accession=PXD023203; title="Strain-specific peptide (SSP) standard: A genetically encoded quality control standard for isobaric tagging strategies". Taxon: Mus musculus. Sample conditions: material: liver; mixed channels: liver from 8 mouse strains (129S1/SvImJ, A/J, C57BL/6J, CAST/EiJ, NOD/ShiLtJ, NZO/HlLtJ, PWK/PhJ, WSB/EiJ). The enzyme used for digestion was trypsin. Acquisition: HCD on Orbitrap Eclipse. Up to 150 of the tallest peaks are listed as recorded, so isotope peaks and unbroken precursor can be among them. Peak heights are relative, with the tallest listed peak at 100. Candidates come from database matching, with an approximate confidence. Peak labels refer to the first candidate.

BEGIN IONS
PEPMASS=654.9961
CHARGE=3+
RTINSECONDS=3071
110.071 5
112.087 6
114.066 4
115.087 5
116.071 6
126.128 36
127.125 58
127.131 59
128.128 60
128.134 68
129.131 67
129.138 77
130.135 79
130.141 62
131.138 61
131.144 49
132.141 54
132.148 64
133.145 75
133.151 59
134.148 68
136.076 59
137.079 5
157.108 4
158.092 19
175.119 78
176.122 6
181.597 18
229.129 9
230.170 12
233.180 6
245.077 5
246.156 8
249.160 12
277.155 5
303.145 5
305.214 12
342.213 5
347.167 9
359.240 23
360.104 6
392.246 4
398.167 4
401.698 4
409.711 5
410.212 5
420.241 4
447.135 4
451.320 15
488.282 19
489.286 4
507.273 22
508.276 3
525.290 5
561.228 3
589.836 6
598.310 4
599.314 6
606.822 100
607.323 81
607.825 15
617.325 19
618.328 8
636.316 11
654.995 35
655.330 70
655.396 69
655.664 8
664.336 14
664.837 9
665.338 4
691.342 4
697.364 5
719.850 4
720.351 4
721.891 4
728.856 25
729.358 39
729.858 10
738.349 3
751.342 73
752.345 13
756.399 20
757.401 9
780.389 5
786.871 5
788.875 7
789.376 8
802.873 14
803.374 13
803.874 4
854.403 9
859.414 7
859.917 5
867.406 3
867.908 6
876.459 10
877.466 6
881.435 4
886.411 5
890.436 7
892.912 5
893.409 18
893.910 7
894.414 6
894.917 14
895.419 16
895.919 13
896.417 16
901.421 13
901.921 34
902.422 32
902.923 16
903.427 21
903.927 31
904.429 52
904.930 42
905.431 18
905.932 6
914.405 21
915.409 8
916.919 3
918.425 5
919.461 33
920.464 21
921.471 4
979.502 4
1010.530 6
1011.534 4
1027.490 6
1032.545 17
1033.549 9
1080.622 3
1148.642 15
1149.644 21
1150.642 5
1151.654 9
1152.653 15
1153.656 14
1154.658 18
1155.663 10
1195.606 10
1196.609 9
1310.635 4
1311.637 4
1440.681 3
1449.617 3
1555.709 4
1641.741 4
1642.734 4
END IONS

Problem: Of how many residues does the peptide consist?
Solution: Peptide length = 13 residues.

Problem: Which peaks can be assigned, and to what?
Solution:
- y1 +R, 175.119
- y2 +A, 246.156
- y3 +L, 359.240
- y4 +E, 488.282
- y5 +E, 617.325
- y8++ +LYR, 525.290
- y9++ +Y, 606.822
- y10++ +D, 664.336
- y11++ +E, 728.856
- b1 +[TMTpro]-S, 392.246
- b2 +D, 507.273
- b3 +E, 636.316
- b4 +D, 751.342
- b5 +Y, 914.405
- b6 +L, 1027.490
- b9++ +YRE, 738.349
- b10++ +E, 802.873
- b11++ +L, 859.414
- y1-H2O, 157.108
- y1-NH3, 158.092
- y2-NH3, 229.129
- y3-NH3, 342.213
- y5-H2O, 599.314
- y6-NH3, 756.399
- y7-NH3, 919.461
- y8-NH3, 1032.545
- y9-NH3, 1195.606
- y9-NH3++, 598.310
- y10-NH3, 1310.635
- y11-H2O++, 719.850
- a5, 886.411
- p+++, 654.995
- int DE, 245.077
- int YL-CO, 249.160
- int YL, 277.155
- int DED, 360.104
- immonium R-NH3, 112.087
- immonium Y, 136.076
- intact tag, 305.214
- reporter ion, 126.128
- reporter ion, 127.125
- reporter ion, 127.131
- reporter ion, 128.128
- reporter ion, 128.134
- reporter ion, 129.131
- reporter ion, 129.138
- reporter ion, 130.135
- reporter ion, 130.141
- reporter ion, 131.138
- reporter ion, 131.144
- reporter ion, 132.141
- reporter ion, 132.148
- reporter ion, 133.145
- reporter ion, 133.151
- reporter ion, 134.148
- immonium Y 13C, 137.079
- y1 13C, 176.122
- y4 13C, 489.286
- b2 13C, 508.276
- y9++ 13C, 607.323
- y9++ 13C2, 607.825
- y5 13C, 618.328
- p+++ 13C, 655.330
- p+++ 13C2, 655.664
- y10++ 13C, 664.837
- y10++ 13C2, 665.338
- y11-H2O++ 13C, 720.351
- y11++ 13C, 729.358
- y11++ 13C2, 729.858
- b4 13C, 752.345
- y6-NH3 13C, 757.401
- b10++ 13C, 803.374
- b10++ 13C2, 803.874
- b11++ 13C, 859.917
- b5 13C, 915.409
- y7-NH3 13C, 920.464
- y7-NH3 13C2, 921.471
- y8-NH3 13C, 1033.549
- y9-NH3 13C, 1196.609
- y10-NH3 13C, 1311.637

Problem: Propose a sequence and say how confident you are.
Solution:
1) [TMTpro]-SDEDYLYREELAR - confident, 99%

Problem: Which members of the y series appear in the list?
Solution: y1, y2, y3, y4, y5, y8, y9, y10 and y11.

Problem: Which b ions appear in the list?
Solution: b1, b2, b3, b4, b5, b6, b9, b10 and b11.

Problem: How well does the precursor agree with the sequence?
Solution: The deviation from the calculated m/z of 654.9958 is +0.5 ppm.